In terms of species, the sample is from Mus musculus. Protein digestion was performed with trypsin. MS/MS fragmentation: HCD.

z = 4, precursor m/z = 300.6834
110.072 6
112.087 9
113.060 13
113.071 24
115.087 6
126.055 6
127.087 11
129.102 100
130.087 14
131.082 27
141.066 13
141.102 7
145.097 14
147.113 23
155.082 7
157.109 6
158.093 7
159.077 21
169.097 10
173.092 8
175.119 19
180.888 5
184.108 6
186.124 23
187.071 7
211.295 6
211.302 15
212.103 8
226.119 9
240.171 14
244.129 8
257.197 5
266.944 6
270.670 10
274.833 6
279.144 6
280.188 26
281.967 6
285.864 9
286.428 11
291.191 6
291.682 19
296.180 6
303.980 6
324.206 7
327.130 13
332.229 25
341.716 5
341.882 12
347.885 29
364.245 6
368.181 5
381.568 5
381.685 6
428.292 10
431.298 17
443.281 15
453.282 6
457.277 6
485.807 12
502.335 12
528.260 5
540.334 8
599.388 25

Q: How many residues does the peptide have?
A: The peptide is 12 residues long.

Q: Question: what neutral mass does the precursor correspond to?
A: The neutral mass is 1198.704 Da, from (m/z − 1.00728) × 4.

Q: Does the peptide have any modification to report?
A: None to report.

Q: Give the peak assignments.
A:
129.10	y1-H2O
130.09	y1-NH3
131.08	a2
141.07	b2-H2O
147.11	y1
159.08	b2
212.10	b3-H2O
257.20	y2-H2O
285.86	y8 3+
286.43	y11 4+
291.68	y6-NH3 2+
296.18	precursor-H2O 4+
324.21	y9 3+
327.13	b4-H2O
332.23	y3
347.89	y10 3+
364.25	y7 2+
381.57	y11 3+
428.29	y8 2+
431.30	y4
453.28	internal PAVGK
485.81	y9 2+
502.34	y5
599.39	y6

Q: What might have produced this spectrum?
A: GTADKKPAVGKK (0.99)